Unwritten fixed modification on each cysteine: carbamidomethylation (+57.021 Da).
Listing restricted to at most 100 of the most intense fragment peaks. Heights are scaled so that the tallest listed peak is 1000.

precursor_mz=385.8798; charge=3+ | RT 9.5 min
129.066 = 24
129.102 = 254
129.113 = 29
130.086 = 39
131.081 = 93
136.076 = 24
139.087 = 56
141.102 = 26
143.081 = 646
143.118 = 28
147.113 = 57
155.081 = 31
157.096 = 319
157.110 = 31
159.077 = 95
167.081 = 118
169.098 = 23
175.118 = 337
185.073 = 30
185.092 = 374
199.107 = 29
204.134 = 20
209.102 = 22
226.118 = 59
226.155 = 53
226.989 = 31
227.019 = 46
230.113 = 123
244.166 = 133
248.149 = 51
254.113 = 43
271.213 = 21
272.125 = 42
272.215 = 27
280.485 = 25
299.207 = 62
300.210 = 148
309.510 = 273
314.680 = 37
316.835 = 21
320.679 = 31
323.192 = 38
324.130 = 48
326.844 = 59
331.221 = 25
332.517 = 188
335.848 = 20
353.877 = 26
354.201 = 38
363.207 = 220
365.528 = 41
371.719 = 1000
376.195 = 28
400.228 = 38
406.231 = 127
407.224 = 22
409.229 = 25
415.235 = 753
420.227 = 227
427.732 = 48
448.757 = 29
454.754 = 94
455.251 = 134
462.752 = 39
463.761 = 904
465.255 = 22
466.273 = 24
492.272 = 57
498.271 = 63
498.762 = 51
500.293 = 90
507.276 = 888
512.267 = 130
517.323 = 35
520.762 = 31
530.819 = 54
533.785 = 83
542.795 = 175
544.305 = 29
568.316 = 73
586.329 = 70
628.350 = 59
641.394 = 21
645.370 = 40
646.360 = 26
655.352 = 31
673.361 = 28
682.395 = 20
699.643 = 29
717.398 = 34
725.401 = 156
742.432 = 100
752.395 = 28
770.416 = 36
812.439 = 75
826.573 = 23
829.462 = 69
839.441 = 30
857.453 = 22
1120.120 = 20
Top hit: AASPSPQSVRR
ID confidence: 0.99
PTMs: none | Molecular formula: C47H82N18O16 | Calculated mass: 1154.6156 Da | Precursor mass error: +1.7 ppm | Explained intensity: 72% | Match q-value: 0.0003 | Protein match: Serine/arginine repetitive matrix protein 1 (SRRM1, Q8IYB3) | Residues: 736-746 | Species: Homo sapiens | Stretches of unproven order: S8-V9
Explained peaks:
immonium R 129.113
internal AS-CO 131.081
b2 143.081
internal SP-CO 157.096
internal AS 159.077
internal SP-H2O 167.081
y1 175.118
internal SP 185.092
internal PQ 226.118
b3 230.113
internal SPS-H2O 254.113
internal SPS 272.125
y8^3 309.510
y5-NH3^2 314.680
y5^2 323.192
y2 331.221
y6-NH3^2 363.207
y6^2 371.719
y7-H2O^2 406.231
y7^2 415.235
y8-H2O^2 454.754
y8-NH3^2 455.251
y8^2 463.761
y9-H2O^2 498.271
y9-NH3^2 498.762
y4-NH3 500.293
y9^2 507.276
y4 517.323
y10-H2O^2 533.785
y10^2 542.795
internal PQSVR 568.316
y5-NH3 628.350
y6-NH3 725.401
y6 742.432
y7-NH3 812.439
y7 829.462

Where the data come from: Sample origin: Homo sapiens. The sample: treatment: bait: KAT6A-P300 fusion. Cleavage enzyme: trypsin. These are HCD spectra acquired on Orbitrap Exploris 480.